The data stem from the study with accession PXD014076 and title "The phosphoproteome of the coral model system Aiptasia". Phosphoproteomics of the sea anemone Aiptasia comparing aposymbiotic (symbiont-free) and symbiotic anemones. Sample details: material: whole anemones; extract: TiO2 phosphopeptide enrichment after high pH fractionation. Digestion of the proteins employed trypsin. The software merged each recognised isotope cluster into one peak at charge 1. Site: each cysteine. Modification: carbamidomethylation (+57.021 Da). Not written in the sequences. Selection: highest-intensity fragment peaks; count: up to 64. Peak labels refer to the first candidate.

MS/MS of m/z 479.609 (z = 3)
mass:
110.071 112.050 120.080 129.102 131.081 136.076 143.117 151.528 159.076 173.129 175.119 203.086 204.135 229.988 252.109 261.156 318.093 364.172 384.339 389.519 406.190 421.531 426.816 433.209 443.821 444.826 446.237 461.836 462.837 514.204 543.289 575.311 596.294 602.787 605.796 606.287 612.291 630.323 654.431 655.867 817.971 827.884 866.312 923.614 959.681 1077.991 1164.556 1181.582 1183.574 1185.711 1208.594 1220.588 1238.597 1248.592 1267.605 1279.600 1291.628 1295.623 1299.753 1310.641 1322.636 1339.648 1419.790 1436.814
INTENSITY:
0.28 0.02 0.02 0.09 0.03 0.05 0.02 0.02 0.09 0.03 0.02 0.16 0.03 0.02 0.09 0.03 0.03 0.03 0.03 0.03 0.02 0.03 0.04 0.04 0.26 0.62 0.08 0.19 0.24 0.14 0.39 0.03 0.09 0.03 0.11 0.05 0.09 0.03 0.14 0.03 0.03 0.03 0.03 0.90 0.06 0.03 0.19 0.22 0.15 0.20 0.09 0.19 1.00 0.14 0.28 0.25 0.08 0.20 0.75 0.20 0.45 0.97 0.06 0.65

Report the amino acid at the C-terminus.
Arginine, symbol R.

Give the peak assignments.
110.071 Imm-H, 120.080 Imm-F, 175.119 y1+, 252.109 b2+, 514.204 b4+, 575.311 b10++, 654.431 y6+, 923.614 y8+, 1185.711 y10+, 1299.753 y11+, 1436.814 prec+

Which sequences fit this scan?
HNFDLRPGVIIR
Probability correct: 0.95

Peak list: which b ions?
b2, b4 and b10.

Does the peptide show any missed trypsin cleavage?
Missed cleavages: none.

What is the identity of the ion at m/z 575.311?
The ion b10++ accounts for m/z 575.311: the first 10 residues (HNFDLRPGVI), charge 2+.

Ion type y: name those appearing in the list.
y1, y6, y8, y10 and y11.